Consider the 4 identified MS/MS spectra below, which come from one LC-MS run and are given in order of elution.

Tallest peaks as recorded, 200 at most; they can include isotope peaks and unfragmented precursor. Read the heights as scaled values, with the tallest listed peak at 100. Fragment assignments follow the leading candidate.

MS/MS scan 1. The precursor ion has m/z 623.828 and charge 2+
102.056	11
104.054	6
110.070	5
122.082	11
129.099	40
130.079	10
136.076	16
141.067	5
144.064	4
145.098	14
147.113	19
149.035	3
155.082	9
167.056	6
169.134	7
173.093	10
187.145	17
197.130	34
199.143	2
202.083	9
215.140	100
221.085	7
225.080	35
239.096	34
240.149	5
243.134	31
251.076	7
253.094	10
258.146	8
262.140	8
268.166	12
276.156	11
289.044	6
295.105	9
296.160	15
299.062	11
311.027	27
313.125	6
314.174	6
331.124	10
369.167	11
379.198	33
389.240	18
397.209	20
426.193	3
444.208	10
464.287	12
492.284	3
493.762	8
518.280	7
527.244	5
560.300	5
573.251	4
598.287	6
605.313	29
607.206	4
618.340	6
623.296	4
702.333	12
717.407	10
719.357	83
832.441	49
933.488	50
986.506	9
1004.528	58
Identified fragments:
147.113: y1
276.156: y2
389.240: y3
518.280: y4
605.313: y5
719.357: y6
832.441: y7
933.488: y8
1004.528: y9
243.134: b2
314.174: b3
258.146: y2-H2O
702.333: y6-NH3
986.506: y9-H2O
493.762: y9-H2O²⁺
296.160: b3-H2O
397.209: b4-H2O
102.056: a1
215.140: a2
145.098: internal AT-CO
155.082: internal AT-H2O
173.093: internal AT
202.083: internal NS
331.124: internal NSE
444.208: internal INSE
Peptide candidates: {"ELATINSELEK": "99%"}
Molecular formula: C53H91N13O21
Cleavages seen: 9 of 10
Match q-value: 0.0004
Order taken from the database: E1-L2

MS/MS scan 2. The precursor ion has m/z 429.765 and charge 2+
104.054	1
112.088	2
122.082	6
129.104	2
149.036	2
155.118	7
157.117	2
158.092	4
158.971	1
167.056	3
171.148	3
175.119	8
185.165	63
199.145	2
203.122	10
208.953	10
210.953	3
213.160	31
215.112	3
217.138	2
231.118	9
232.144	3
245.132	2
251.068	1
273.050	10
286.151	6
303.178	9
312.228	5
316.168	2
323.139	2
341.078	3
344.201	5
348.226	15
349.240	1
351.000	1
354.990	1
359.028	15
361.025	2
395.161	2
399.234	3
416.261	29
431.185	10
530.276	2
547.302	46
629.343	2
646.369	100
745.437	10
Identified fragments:
175.119: y1
232.144: y2
303.178: y3
416.261: y4
547.302: y5
646.369: y6
745.437: y7
213.160: b2
312.228: b3
158.092: y1-NH3
215.112: y2-NH3
286.151: y3-NH3
399.234: y4-NH3
530.276: y5-NH3
629.343: y6-NH3
185.165: a2
171.148: internal VV-CO
199.145: internal VV
203.122: internal VM-CO
217.138: internal ML-CO
231.118: internal VM
245.132: internal ML
316.168: internal MLA
344.201: internal VML
104.054: imm M
112.088: imm R-NH3
Peptide candidates: {"LVVMLAGR": "99%"}
Molecular formula: C38H71N11O9S
Cleavages seen: 7 of 7
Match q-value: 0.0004
Order taken from the database: none

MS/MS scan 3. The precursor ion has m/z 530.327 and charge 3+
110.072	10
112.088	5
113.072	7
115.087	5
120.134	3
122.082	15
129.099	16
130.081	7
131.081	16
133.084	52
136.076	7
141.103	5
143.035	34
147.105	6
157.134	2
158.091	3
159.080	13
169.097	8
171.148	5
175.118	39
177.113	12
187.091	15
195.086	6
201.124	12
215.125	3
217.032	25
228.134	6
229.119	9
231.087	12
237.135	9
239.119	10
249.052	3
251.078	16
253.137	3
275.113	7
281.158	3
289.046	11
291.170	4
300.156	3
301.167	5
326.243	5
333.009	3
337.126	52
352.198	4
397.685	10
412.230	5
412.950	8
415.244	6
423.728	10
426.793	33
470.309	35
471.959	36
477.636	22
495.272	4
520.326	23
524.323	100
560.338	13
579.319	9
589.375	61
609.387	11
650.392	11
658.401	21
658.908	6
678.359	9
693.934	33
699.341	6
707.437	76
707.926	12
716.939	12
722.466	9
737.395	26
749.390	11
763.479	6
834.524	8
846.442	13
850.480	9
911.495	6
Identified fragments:
175.118: y1
470.309: y4
426.793: y7²⁺
589.375: y10²⁺
477.636: y12³⁺
412.230: b4
737.395: b7
850.480: b8
560.338: b10²⁺
658.401: b12²⁺
707.926: b13²⁺
158.091: y1-NH3
609.387: y5-NH3
722.466: y6-NH3
707.437: y12-NH3²⁺
131.081: a2
228.134: a3
524.323: precursor-H2O³⁺
201.124: internal VE-CO
229.119: internal VE
112.088: imm R-NH3
658.908: b12²⁺ M+1
Peptide candidates: {"ASPRPVELLRPVVR": "90%"}
Molecular formula: C71H125N23O18
Cleavages seen: 7 of 13
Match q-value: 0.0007
Order taken from the database: A1-S2, P3-R4, P5-E7, L9-R10, P11-V12

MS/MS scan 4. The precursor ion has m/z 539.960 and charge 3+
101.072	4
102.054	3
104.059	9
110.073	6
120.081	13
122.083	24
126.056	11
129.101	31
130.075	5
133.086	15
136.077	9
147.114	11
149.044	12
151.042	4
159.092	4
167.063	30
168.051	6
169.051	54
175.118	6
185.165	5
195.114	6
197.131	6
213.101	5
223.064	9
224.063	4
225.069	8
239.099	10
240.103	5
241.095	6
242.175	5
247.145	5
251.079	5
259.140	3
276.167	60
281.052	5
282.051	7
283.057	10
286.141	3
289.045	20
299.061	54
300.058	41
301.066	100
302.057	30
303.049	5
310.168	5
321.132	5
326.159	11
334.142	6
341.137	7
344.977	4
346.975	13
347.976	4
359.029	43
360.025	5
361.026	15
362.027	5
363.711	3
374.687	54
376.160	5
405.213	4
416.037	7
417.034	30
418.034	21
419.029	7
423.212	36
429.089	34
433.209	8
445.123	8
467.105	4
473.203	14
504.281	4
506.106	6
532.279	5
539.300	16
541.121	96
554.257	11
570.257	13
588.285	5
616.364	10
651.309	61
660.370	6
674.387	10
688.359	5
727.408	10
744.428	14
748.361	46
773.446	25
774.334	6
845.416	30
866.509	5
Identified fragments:
175.118: y1
276.167: y2
554.257: y4
651.309: y5
326.159: y5²⁺
748.361: y6
374.687: y6²⁺
845.416: y7
423.212: y7²⁺
674.387: b6
259.140: y2-NH3
130.075: y2-NH3²⁺
286.141: internal EGV
334.142: internal FEG
433.209: internal VFEG
473.203: internal PPYD
504.281: internal KVFE
570.257: internal PPPYD
102.054: imm E
120.081: imm F
136.077: imm Y
Peptide candidates: {"LKVFEGVPPPYDTR": "99%"}
Molecular formula: C76H116N18O21
Cleavages seen: 7 of 13
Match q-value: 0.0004
Order taken from the database: L1-G6, Y11-D12

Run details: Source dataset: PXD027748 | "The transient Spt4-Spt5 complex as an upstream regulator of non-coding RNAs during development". This sample is of Paramecium tetraurelia origin. Conditions of this sample: material: whole-cell extract; time: beginning of sexual cycle (meiosis); medium: WGP medium, then starved; extract: anti-FLAG immunoprecipitate. Enzyme: trypsin. Mass spectrometer used: Q Exactive.